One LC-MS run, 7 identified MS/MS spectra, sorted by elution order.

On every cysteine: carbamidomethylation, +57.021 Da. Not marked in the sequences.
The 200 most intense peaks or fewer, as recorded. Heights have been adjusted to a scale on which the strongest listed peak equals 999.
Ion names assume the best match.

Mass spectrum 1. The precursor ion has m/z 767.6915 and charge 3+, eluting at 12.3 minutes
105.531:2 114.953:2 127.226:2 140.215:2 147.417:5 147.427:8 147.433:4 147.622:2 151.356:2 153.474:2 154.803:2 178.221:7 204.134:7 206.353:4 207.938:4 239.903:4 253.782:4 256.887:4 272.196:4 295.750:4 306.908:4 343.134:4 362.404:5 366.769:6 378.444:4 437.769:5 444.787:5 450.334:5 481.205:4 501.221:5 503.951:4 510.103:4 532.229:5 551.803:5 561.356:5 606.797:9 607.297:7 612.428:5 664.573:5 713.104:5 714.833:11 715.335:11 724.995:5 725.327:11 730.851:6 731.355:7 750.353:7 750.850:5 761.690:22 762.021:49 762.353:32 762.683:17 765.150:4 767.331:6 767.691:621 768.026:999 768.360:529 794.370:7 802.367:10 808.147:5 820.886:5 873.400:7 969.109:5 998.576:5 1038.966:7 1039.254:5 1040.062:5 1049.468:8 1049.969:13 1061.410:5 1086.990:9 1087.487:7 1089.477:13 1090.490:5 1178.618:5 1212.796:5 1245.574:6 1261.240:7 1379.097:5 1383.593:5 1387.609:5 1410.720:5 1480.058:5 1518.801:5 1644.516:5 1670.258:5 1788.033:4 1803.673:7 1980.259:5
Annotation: 204.134: y2; 606.797: b12 2+; 607.297: b12 2+ 13C; 714.833: b14 2+; 715.335: y7; 724.995: y22 3+; 725.327: y22 3+ 13C; 730.851: y15 2+; 731.355: y15 2+ 13C; 750.353: b15 2+; 750.850: b15 2+ 13C; 761.690: precursor-H2O 3+; 762.021: precursor-NH3 3+; 762.353: precursor-NH3 3+ 13C; 762.683: precursor-NH3 3+ 13C2; 767.691: precursor 3+; 768.026: precursor 3+ 13C; 768.360: precursor 3+ 13C2; 802.367: y8; 873.400: y9; 1049.468: b21 2+; 1049.969: b21 2+ 13C; 1086.990: y22 2+; 1087.487: y22 2+ 13C; 1089.477: y11; 1245.574: y13
Top candidate: KPAEEGNDSKGVSEASGPQNDGK
Match confidence: fairly confident
Precursor error: +0.4 ppm

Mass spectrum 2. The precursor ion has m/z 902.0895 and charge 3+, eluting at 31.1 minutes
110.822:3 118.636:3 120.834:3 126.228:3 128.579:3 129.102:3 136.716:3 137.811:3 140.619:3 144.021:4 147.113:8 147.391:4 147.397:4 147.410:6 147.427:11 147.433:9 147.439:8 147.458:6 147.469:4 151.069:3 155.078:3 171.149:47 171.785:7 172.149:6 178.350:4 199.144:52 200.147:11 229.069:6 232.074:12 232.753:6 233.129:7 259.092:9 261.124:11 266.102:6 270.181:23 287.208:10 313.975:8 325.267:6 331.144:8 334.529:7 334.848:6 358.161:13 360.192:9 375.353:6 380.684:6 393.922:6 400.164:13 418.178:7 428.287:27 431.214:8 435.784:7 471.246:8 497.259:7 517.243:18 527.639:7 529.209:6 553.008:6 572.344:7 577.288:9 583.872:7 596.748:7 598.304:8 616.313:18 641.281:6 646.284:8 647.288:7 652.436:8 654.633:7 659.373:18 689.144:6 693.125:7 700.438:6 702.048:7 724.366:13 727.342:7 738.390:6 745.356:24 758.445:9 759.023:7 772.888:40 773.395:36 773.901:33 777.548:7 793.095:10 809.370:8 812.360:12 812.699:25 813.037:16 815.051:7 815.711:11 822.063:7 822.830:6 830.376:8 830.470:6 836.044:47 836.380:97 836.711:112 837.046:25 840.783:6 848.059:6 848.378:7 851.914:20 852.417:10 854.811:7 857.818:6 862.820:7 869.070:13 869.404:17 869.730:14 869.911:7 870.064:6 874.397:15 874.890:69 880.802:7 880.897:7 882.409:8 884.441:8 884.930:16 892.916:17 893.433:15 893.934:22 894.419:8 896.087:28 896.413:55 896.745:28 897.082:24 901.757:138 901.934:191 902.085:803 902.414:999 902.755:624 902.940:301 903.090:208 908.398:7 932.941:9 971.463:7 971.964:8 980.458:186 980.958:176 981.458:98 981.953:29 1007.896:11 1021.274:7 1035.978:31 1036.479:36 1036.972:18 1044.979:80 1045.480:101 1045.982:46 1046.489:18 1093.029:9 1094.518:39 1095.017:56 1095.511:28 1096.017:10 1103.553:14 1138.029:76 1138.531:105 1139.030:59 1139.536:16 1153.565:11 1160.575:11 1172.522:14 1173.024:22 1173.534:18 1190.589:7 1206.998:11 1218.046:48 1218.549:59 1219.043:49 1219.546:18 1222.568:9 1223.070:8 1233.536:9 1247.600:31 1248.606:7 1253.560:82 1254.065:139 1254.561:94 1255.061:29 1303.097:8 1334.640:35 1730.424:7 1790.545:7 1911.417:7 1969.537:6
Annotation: 129.102: y1-H2O; 147.113: y1; 171.149: a2; 199.144: b2; 200.147: b2 13C; 232.074: int(AC); 270.181: b3; 331.144: int(VAC); 418.178: int(VACS); 517.243: b5; 577.288: y9 2+; 598.304: b6-H2O; 616.313: b6; 727.342: b7-H2O; 745.356: b7; 812.360: y20 3+; 812.699: y20 3+ 13C; 813.037: y20 3+ 13C2; 830.470: y7; 836.044: y21 3+; 836.380: y21 3+ 13C; 836.711: y21 3+ 13C2; 837.046: y21 3+ 13C3; 851.914: y14 2+; 852.417: y14 2+ 13C; 869.070: y22 3+; 869.404: y22 3+ 13C; 896.087: precursor-H2O 3+; 896.413: precursor-NH3 3+; 896.745: precursor-NH3 3+ 13C; 897.082: precursor-NH3 3+ 13C2; 902.085: precursor 3+; 902.414: precursor 3+ 13C; 902.755: precursor 3+ 13C2; 903.090: precursor 3+ 13C3; 980.458: y16 2+; 980.958: y16 2+ 13C; 981.458: y16 2+ 13C2; 981.953: y16 2+ 13C3; 1035.978: y17-H2O 2+; 1036.479: y17-H2O 2+ 13C; 1036.972: y17-H2O 2+ 13C2; 1044.979: y17 2+; 1045.480: y17 2+ 13C; 1045.982: y17 2+ 13C2; 1046.489: y17 2+ 13C3; 1094.518: y18 2+; 1095.017: y18 2+ 13C; 1095.511: y18 2+ 13C2; 1096.017: y18 2+ 13C3; 1138.029: y19 2+; 1138.531: y19 2+ 13C; 1139.030: y19 2+ 13C2; 1139.536: y19 2+ 13C3; 1153.565: y9; 1218.046: y20 2+; 1218.549: y20 2+ 13C; 1219.043: y20 2+ 13C2; 1219.546: y20 2+ 13C3; 1253.560: y21 2+; 1254.065: y21 2+ 13C; 1254.561: y21 2+ 13C2; 1255.061: y21 2+ 13C3; 1303.097: y22 2+
Top candidate: VVACSVEPCPHTVDCYISRPTEK
Match confidence: fairly confident
Precursor error: +0.4 ppm

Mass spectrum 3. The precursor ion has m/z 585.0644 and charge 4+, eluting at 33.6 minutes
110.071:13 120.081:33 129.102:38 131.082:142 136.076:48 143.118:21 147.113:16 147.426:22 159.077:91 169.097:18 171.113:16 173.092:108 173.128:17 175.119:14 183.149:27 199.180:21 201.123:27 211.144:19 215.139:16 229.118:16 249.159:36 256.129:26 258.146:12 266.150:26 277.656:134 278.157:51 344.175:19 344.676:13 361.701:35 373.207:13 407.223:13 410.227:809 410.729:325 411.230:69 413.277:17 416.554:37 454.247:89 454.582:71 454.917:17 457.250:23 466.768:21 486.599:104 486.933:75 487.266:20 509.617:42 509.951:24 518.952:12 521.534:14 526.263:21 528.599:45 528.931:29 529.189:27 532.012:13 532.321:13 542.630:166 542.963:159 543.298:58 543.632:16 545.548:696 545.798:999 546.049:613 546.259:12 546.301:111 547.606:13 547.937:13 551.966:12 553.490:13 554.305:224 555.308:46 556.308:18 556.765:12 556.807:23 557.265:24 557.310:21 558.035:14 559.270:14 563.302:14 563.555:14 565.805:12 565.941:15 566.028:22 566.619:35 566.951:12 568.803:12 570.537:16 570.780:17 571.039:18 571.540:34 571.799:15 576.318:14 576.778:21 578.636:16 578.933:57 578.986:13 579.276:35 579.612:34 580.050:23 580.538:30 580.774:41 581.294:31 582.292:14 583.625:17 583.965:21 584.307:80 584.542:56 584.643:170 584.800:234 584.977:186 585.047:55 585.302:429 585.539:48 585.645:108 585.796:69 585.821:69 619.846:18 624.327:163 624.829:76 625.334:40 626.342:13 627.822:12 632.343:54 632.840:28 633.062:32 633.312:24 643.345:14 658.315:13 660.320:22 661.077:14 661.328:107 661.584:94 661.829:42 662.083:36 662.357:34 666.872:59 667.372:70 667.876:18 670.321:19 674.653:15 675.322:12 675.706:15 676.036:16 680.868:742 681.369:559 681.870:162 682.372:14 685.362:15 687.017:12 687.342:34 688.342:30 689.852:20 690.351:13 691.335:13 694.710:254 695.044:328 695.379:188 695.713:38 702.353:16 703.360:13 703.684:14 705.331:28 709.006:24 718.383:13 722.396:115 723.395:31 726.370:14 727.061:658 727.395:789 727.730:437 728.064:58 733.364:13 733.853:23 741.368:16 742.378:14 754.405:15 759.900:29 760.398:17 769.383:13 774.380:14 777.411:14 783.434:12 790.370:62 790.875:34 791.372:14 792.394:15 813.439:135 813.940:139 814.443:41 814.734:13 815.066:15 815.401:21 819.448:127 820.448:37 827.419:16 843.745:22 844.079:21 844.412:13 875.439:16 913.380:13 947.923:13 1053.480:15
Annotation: 110.071: immonium H; 131.082: a2; 159.077: b2; 175.119: y1; 256.129: b3; 266.150: int(APP); 277.656: y5 2+; 278.157: y5 2+ 13C; 361.701: y7 2+; 410.227: y8 2+; 410.729: y8 2+ 13C; 411.230: y8 2+ 13C2; 457.250: y4; 466.768: y9 2+; 545.548: y21 4+; 545.798: y21 4+ 13C; 546.049: y21 4+ 13C2; 546.301: y21 4+ 13C3; 554.305: y5; 555.308: y5 13C; 556.308: y5 13C2; 643.345: y18 3+; 662.357: y19 3+; 694.710: y20 3+; 695.044: y20 3+ 13C; 695.379: y20 3+ 13C2; 695.713: y20 3+ 13C3; 722.396: y7; 723.395: y7 13C; 727.061: y21 3+; 727.395: y21 3+ 13C; 727.730: y21 3+ 13C2; 728.064: y21 3+ 13C3; 759.900: b15 2+; 760.398: b15 2+ 13C; 819.448: y8; 820.448: y8 13C
Top candidate: SAPPGPAWRPPGPHLPPAPGQPR
Match confidence: fairly confident
Precursor error: -0.2 ppm

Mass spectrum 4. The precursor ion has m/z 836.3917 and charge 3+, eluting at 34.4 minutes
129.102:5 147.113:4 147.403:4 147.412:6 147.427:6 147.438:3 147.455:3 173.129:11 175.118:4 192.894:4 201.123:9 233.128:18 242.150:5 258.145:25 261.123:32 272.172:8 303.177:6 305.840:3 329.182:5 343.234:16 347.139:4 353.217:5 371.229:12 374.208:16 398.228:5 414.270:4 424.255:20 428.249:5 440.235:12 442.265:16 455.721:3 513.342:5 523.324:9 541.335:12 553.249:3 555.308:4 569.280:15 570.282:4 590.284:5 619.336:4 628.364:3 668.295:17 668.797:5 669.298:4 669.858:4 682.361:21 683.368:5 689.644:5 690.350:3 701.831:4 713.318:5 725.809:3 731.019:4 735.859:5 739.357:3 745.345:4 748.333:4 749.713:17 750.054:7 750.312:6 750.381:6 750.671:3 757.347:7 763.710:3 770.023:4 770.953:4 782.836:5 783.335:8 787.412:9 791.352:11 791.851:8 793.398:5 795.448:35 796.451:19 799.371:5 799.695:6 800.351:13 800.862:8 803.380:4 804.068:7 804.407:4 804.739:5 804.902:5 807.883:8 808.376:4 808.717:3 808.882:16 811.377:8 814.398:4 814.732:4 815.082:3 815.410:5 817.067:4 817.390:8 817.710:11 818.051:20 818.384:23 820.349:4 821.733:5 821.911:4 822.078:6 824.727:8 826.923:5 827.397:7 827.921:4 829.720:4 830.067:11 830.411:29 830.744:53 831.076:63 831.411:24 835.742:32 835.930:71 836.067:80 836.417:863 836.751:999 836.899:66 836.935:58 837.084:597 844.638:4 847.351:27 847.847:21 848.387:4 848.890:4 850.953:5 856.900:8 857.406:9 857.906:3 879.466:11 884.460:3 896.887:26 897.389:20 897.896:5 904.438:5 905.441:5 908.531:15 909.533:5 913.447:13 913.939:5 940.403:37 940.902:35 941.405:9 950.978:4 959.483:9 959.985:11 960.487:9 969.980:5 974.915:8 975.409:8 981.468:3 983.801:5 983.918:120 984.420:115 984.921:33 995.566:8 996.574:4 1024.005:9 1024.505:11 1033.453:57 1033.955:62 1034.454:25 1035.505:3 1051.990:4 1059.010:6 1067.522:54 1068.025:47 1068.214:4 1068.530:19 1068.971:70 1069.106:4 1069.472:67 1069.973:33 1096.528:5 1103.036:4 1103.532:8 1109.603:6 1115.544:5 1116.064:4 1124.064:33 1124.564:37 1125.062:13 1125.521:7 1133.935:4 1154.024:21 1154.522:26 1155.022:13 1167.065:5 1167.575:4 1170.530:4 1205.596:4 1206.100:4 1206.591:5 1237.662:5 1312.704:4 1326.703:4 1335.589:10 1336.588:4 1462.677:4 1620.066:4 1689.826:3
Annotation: 173.129: a2; 175.118: y1; 201.123: b2; 242.150: int(GLA); 258.145: b3; 329.182: int(EKA); 343.234: a4; 353.217: b4-H2O; 371.229: b4; 414.270: a5; 424.255: b5-H2O; 442.265: b5; 513.342: a6; 523.324: b6-H2O; 541.335: b6; 628.364: b7; 668.295: y11 2+; 668.797: y11 2+ 13C; 669.298: y11 2+ 13C2; 725.809: y12 2+; 782.836: y13 2+; 783.335: y13 2+ 13C; 847.351: y14 2+; 847.847: y14 2+ 13C; 896.887: y15 2+; 897.389: y15 2+ 13C; 897.896: y15 2+ 13C2; 940.403: y16 2+; 940.902: y16 2+ 13C; 941.405: y16 2+ 13C2; 974.915: y17-H2O 2+; 975.409: y17-H2O 2+ 13C; 983.918: y17 2+; 984.420: y17 2+ 13C; 984.921: y17 2+ 13C2; 1033.453: y18 2+; 1033.955: y18 2+ 13C; 1034.454: y18 2+ 13C2; 1068.971: y19 2+; 1069.472: y19 2+ 13C; 1069.973: y19 2+ 13C2; 1125.521: y20 2+; 1154.024: y21 2+; 1154.522: y21 2+ 13C; 1155.022: y21 2+ 13C2; 1335.589: y11; 1336.588: y11 13C
Top candidate: SLGLAVSSVENDPEETTEKACDR
Match confidence: fairly confident
Precursor error: +1.6 ppm

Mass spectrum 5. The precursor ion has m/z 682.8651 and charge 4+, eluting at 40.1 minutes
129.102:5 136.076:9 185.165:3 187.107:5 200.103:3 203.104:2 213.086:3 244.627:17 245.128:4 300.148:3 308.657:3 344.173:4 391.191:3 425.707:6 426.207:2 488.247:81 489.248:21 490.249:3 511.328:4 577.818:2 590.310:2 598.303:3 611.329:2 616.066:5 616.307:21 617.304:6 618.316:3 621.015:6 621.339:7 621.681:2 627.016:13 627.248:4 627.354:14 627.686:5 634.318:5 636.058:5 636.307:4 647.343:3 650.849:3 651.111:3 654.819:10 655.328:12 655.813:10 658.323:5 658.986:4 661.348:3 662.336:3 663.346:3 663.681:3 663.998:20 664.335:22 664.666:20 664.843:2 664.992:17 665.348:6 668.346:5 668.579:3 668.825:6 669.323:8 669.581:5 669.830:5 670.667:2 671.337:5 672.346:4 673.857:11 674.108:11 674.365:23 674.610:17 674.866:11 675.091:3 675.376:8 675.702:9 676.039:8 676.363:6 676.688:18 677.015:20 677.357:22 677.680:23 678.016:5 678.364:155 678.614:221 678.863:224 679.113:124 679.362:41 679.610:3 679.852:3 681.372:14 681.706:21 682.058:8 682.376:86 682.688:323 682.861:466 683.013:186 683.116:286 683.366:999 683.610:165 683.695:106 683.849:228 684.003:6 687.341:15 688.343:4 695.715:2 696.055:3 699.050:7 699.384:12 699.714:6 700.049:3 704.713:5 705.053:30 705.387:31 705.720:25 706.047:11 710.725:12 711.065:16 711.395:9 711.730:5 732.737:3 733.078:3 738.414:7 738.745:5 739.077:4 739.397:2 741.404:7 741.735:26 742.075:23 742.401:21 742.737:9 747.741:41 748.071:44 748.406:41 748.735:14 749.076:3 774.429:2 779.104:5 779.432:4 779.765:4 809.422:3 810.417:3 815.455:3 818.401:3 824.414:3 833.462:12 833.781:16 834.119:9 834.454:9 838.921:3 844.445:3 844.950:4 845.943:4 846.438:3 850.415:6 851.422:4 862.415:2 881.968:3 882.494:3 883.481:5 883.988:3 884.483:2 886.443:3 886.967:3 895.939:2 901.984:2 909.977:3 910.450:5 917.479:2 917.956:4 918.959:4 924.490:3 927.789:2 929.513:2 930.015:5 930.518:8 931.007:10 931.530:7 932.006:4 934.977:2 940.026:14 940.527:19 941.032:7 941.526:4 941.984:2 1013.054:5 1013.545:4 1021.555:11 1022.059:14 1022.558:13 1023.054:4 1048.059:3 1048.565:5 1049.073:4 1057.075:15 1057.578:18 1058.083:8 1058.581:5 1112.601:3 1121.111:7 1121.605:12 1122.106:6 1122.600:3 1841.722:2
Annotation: 136.076: immonium Y; 200.103: int(AQ); 203.104: a2; 213.086: b2-H2O; 244.627: y4 2+; 245.128: y4 2+ 13C; 300.148: y5-NH3 2+; 308.657: y5 2+; 344.173: y6 2+; 391.191: y3; 425.707: y7 2+; 426.207: y7 2+ 13C; 488.247: y4; 489.248: y4 13C; 490.249: y4 13C2; 598.303: y5-H2O; 616.307: y5; 627.016: b16 3+; 627.354: b16 3+ 13C; 627.686: b16 3+ 13C2; 669.323: y6-H2O; 678.364: precursor-H2O 4+; 678.614: precursor-NH3 4+; 678.863: precursor-NH3 4+ 13C; 679.113: precursor-NH3 4+ 13C2; 679.362: precursor-NH3 4+ 13C3; 682.861: precursor 4+; 683.116: precursor 4+ 13C; 687.341: y6; 688.343: y6 13C; 695.715: y18 3+; 696.055: y18 3+ 13C; 705.053: b18 3+; 705.387: b18 3+ 13C; 705.720: b18 3+ 13C2; 741.404: y19 3+; 747.741: b19 3+; 748.071: b19 3+ 13C; 748.406: b19 3+ 13C2; 748.735: b19 3+ 13C3; 779.104: y20 3+; 779.432: y20 3+ 13C; 779.765: y20 3+ 13C2; 833.462: y21 3+; 850.415: y7; 851.422: y7 13C; 883.481: b15 2+; 883.988: b15 2+ 13C; 884.483: b15 2+ 13C2; 931.007: b16-H2O 2+; 940.026: b16 2+; 940.527: b16 2+ 13C; 941.032: b16 2+ 13C2; 941.526: b16 2+ 13C3; 1013.054: b17-NH3 2+; 1021.555: b17 2+; 1022.059: b17 2+ 13C; 1022.558: b17 2+ 13C2; 1023.054: b17 2+ 13C3; 1048.059: b18-H2O 2+; 1048.565: b18-NH3 2+; 1049.073: b18-NH3 2+ 13C; 1057.075: b18 2+; 1057.578: b18 2+ 13C; 1058.083: b18 2+ 13C2; 1058.581: b18 2+ 13C3; 1112.601: b19-NH3 2+; 1121.111: b19 2+; 1121.605: b19 2+ 13C; 1122.106: b19 2+ 13C2; 1122.600: b19 2+ 13C3
Top candidate: ETYLHIMLNRRPAAVLYAQPSER
Match confidence: fairly confident
Precursor error: +1.2 ppm

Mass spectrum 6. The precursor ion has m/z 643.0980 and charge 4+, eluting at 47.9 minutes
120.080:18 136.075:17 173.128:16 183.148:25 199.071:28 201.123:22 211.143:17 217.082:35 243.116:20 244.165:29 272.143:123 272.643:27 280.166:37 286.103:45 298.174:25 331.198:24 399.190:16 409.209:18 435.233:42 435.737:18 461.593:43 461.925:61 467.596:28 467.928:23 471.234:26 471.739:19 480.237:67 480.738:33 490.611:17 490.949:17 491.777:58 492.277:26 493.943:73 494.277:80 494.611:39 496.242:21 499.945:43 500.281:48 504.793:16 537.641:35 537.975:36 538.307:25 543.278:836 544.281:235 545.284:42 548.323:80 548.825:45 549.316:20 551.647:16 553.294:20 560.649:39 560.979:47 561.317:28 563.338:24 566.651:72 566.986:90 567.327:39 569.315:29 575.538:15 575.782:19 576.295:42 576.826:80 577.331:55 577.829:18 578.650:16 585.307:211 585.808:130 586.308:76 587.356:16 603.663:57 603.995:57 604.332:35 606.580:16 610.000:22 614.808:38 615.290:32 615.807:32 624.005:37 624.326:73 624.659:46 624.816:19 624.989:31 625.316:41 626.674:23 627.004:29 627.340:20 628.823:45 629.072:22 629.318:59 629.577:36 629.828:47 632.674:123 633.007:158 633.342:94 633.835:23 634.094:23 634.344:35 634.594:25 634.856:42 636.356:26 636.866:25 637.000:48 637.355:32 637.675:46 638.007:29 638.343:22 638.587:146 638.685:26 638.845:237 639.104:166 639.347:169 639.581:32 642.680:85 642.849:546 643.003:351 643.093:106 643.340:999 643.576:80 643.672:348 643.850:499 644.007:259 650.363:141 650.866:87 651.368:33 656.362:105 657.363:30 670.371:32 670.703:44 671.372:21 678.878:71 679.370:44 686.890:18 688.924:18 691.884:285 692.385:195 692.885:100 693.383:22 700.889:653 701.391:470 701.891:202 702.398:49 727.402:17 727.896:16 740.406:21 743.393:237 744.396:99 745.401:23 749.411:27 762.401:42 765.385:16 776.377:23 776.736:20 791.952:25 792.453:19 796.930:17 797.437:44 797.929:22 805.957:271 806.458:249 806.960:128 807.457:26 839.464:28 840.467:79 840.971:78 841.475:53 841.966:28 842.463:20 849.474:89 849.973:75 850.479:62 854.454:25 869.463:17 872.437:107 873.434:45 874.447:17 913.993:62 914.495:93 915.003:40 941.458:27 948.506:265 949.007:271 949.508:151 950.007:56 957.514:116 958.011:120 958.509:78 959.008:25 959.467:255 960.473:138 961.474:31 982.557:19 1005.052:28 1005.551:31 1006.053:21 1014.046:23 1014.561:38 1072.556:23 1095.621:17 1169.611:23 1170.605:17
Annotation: 120.080: immonium F; 136.075: immonium Y; 173.128: int(LS-CO); 183.148: int(PL-CO); 199.071: int(SE-H2O); 201.123: int(LS); 211.143: int(PL); 217.082: int(SE); 244.165: y2; 272.143: y5 2+; 272.643: y5 2+ 13C; 280.166: int(PLS-H2O); 298.174: int(PLS); 331.198: y3; 435.233: b7 2+; 435.737: b7 2+ 13C; 467.596: b12 3+; 467.928: b12 3+ 13C; 471.234: y9-H2O 2+; 471.739: y9-H2O 2+ 13C; 480.237: y9 2+; 480.738: y9 2+ 13C; 491.777: b8 2+; 492.277: b8 2+ 13C; 499.945: b13 3+; 500.281: b13 3+ 13C; 537.641: b14 3+; 537.975: b14 3+ 13C; 538.307: b14 3+ 13C2; 543.278: y5; 544.281: y5 13C; 545.284: y5 13C2; 548.323: b9 2+; 548.825: b9 2+ 13C; 566.651: b15 3+; 566.986: b15 3+ 13C; 576.295: y11-H2O 2+; 576.826: b10 2+; 577.331: b10 2+ 13C; 577.829: b10 2+ 13C2; 585.307: y11 2+; 585.808: y11 2+ 13C; 586.308: y11 2+ 13C2; 627.340: int(PLSESI); 638.845: precursor-NH3 4+; 643.093: precursor 4+; 650.363: b11 2+; 650.866: b11 2+ 13C; 651.368: b11 2+ 13C2; 656.362: y6; 657.363: y6 13C; 691.884: b12-H2O 2+; 692.385: b12-H2O 2+ 13C; 692.885: b12-H2O 2+ 13C2; 693.383: b12-H2O 2+ 13C3; 700.889: b12 2+; 701.391: b12 2+ 13C; 701.891: b12 2+ 13C2; 702.398: b12 2+ 13C3; 740.406: b13-H2O 2+; 743.393: y7; 744.396: y7 13C; 745.401: y7 13C2; 749.411: b13 2+; 797.437: b14-NH3 2+; 805.957: b14 2+; 806.458: b14 2+ 13C; 806.960: b14 2+ 13C2; 807.457: b14 2+ 13C3; 840.467: b15-H2O 2+; 840.971: b15-H2O 2+ 13C; 841.475: b15-H2O 2+ 13C2; 849.474: b15 2+; 849.973: b15 2+ 13C; 850.479: b15 2+ 13C2; 869.463: b7; 872.437: y8; 873.434: y8 13C; 913.993: b16 2+; 914.495: b16 2+ 13C; 915.003: b16 2+ 13C2; 941.458: y9-H2O; 948.506: b17-H2O 2+; 949.007: b17-H2O 2+ 13C; 949.508: b17-H2O 2+ 13C2; 950.007: b17-H2O 2+ 13C3; 957.514: b17 2+; 958.011: b17 2+ 13C; 958.509: b17 2+ 13C2; 959.008: b17 2+ 13C3; 959.467: y9; 960.473: y9 13C; 961.474: y9 13C2; 982.557: b8; 1005.052: b18-H2O 2+; 1005.551: b18-H2O 2+ 13C; 1006.053: b18-H2O 2+ 13C2; 1014.046: b18 2+; 1072.556: y10; 1095.621: b9; 1169.611: y11; 1170.605: y11 13C
Top candidate: AYERHVLLLGFTPLSESIPDSPK
Match confidence: confident
Precursor error: +1.6 ppm

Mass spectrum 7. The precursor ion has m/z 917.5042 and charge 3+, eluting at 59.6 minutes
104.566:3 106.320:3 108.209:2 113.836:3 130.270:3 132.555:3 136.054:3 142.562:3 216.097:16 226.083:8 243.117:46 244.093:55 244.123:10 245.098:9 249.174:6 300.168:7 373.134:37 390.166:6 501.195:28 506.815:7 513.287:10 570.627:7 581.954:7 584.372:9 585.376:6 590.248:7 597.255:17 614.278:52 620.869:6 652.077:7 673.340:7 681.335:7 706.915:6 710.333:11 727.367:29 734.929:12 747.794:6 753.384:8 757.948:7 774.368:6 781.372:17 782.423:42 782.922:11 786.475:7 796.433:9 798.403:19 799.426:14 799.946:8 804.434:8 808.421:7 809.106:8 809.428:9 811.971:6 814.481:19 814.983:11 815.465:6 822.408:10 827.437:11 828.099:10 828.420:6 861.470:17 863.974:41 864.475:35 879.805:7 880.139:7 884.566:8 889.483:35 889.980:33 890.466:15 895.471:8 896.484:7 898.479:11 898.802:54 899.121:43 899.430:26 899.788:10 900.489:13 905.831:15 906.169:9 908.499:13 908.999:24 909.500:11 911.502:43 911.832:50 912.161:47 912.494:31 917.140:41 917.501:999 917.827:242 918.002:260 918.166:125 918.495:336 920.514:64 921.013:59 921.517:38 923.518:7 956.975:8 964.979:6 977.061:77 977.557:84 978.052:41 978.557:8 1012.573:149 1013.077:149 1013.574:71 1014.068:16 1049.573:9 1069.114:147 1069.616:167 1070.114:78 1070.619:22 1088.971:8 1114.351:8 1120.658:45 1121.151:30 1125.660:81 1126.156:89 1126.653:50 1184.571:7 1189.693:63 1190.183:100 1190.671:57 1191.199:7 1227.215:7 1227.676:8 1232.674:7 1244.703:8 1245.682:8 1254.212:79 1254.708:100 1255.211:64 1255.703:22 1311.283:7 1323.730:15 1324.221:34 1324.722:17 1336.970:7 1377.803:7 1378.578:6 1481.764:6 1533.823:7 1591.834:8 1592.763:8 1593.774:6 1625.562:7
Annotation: 216.097: a2; 226.083: b2-H2O; 244.093: b2; 245.098: b2 13C; 373.134: b3; 501.195: b4; 506.815: y8 2+; 597.255: b5-NH3; 614.278: b5; 620.869: y10 2+; 710.333: b6-NH3; 727.367: b6; 734.929: y12 2+; 781.372: b7-NH3; 798.403: b7; 863.974: y14 2+; 864.475: y14 2+ 13C; 911.502: precursor-H2O 3+; 911.832: precursor-H2O 3+ 13C; 912.161: precursor-H2O 3+ 13C2; 912.494: precursor-H2O 3+ 13C3; 917.501: precursor 3+; 920.514: y15 2+; 921.013: y15 2+ 13C; 921.517: y15 2+ 13C2; 977.061: y16 2+; 977.557: y16 2+ 13C; 978.052: y16 2+ 13C2; 978.557: y16 2+ 13C3; 1012.573: y17 2+; 1013.077: y17 2+ 13C; 1013.574: y17 2+ 13C2; 1014.068: y17 2+ 13C3; 1069.114: y18 2+; 1069.616: y18 2+ 13C; 1070.114: y18 2+ 13C2; 1070.619: y18 2+ 13C3; 1125.660: y19 2+; 1126.156: y19 2+ 13C; 1126.653: y19 2+ 13C2; 1189.693: y20 2+; 1245.682: y21-NH3 2+; 1254.212: y21 2+; 1254.708: y21 2+ 13C; 1255.211: y21 2+ 13C2; 1255.703: y21 2+ 13C3
Top candidate: NEEQLLALLEEVELDERLVQVLR
Match confidence: confident
Precursor error: +1.7 ppm

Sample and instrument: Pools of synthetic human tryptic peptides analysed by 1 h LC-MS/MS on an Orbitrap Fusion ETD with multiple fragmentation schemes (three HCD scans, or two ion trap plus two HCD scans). Experimental condition: run type: standard. Ions fragmented via HCD. No biological sample was used; the peptides were synthesised.